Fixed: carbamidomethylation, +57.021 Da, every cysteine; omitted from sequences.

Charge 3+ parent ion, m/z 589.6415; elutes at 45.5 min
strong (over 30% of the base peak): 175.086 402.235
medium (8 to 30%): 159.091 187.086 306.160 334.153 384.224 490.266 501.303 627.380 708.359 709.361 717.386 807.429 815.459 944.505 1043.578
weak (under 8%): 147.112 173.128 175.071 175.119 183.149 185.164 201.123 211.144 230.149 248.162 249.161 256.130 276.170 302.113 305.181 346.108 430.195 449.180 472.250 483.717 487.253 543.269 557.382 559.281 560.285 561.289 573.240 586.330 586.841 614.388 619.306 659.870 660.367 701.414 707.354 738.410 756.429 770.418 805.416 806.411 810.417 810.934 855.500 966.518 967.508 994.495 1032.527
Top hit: FWDFKVENSLVPGTK (0.99)
Modifications: none | Elemental formula: C84H123N19O23 | Monoisotopic mass: 1765.9039 Da | Backbone bonds with an ion: 14 of 14 | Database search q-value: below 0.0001 | Protein match: U3 small nucleolar RNA-associated protein 12 (DIP2, Q12220) | Precursor neutral mass: 1765.903 Da | Order not shown by the fragments: none
Fragment annotation:
147.112,y1
159.091,W immonium
173.128,SL-CO internal
201.123,SL internal
230.149,y2-H2O
248.162,y2
256.130,PGT internal
276.170,FK internal
302.113,WD internal
305.181,y3
306.160,a2
334.153,b2
384.224,y4-H2O
402.235,y4
430.195,VENS internal
449.180,b3
490.266,DFKV internal
501.303,y5
586.330,y11++
614.388,y6
659.870,y12++
660.367,y12++ isotope
701.414,y7
717.386,y13++
805.416,b6-H2O
810.417,y14++
815.459,y8
944.505,y9
1043.578,y10

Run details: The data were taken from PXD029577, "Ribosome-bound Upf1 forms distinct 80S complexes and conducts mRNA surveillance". Species of origin: Saccharomyces cerevisiae. RNase I-digested lysates; anti-FLAG immunopurification of ribosomes; sucrose cushion pelleting; short SDS-PAGE, in-gel trypsin digestion; nanoLC C18 reversed-phase, 60 min gradient; data-dependent HCD MS/MS on Orbitrap Fusion Lumos or Q Exactive. Sample details: method: Orbitrap Fusion Lumos, C-terminal FLAG tag dataset. The proteins had been digested by trypsin.